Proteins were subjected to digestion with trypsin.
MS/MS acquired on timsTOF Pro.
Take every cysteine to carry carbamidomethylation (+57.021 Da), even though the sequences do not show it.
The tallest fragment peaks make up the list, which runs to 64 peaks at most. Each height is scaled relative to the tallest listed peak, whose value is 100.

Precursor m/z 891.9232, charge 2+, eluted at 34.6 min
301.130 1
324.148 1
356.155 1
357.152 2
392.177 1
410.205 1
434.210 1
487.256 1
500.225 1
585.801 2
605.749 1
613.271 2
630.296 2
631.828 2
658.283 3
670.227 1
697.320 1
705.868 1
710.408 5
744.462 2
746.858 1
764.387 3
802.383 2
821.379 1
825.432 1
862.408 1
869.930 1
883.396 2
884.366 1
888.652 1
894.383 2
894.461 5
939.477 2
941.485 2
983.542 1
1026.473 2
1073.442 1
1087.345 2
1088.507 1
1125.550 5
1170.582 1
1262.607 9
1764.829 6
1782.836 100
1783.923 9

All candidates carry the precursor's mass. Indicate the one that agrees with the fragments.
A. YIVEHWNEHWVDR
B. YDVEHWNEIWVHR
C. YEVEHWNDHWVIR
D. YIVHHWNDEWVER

(C)

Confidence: 99%
Fragment assignments: 392.177 -> b3 | 605.749 -> b9++ | 658.283 -> b5 | 710.408 -> y5 | 825.432 -> y6 | 883.396 -> precursor-NH3++ | 939.477 -> y7 | 1073.442 -> b8 | 1125.550 -> y8 | 1262.607 -> y9 | 1782.836 -> precursor